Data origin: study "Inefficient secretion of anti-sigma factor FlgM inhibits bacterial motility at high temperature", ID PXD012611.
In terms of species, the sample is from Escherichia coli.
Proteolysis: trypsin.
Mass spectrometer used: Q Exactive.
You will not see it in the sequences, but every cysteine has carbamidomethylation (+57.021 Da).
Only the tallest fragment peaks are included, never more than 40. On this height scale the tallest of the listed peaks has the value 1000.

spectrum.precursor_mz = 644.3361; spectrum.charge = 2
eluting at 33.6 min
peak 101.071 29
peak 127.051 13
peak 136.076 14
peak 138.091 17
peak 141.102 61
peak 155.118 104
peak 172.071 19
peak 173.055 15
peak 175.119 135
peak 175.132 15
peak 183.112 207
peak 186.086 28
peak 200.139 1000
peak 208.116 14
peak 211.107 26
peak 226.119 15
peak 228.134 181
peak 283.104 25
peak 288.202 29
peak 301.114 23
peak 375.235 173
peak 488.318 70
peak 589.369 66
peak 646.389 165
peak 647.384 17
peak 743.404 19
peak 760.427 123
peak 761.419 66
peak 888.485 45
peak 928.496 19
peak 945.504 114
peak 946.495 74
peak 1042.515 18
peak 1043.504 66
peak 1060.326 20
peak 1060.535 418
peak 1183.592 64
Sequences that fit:
  NLN(deam)GQNGTISLR (40%)
Peaks accounted for:
ion	m/z
y1 +R	175.12
y2 +L	288.20
y3 +S	375.24
y4 +I	488.32
y5 +T	589.37
y6 +G	646.39
y7 +N	760.43
y8 +Q	888.49
y9 +G	945.50
y10 +N(deam)	1060.54
b2 +NL	228.13
y7-NH3	743.40
y10-NH3	1043.50
b2-NH3	211.11
a2	200.14
internal NG	172.07
internal N(deam)G	173.06
internal GQ	186.09
internal N(deam)GQ	301.11
imm(Q)	101.07